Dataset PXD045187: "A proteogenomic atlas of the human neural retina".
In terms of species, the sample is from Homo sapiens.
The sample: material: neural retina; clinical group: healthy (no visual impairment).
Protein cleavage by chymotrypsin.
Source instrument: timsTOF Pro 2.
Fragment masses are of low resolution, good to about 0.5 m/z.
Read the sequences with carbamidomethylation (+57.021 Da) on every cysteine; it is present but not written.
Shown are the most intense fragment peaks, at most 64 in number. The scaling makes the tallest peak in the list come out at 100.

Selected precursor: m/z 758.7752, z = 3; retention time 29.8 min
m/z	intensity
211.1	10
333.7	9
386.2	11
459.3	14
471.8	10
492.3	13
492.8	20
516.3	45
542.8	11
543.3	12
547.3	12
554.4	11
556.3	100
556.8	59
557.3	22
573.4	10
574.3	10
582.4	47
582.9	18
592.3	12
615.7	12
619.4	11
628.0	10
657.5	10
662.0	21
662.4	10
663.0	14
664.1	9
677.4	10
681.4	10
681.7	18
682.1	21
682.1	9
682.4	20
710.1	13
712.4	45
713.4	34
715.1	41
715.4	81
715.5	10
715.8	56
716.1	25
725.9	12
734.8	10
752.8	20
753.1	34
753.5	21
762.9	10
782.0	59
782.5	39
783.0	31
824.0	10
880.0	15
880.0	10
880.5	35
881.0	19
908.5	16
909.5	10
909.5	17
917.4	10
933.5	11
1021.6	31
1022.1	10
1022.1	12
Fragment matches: y(4) at 459.3, y(5) at 516.3, y(7) at 712.4, y(11)++ at 582.4, b(9)++ at 492.3, b(11)++ at 556.3, b(15)++ at 782.0, b(17)++ at 880.0, b(20)++ at 1021.6, b(21)+++ at 715.4, b(18)++ or y(18)-H2O++ at 908.5, precursor-H2O+++ at 753.1
Matches:
1. VRGQKVLDSGAPIKIPVGPETL, probability 0.90
Modifications: none; Molecular formula: C102H176N28O30; Monoisotopic mass: 2273.3107 Da; Mass error: -3.1 ppm; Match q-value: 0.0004; Protein match: ATP synthase F(1) complex subunit beta, mitochondrial (ATP5F1B, P06576); Neutral mass: 2273.304 Da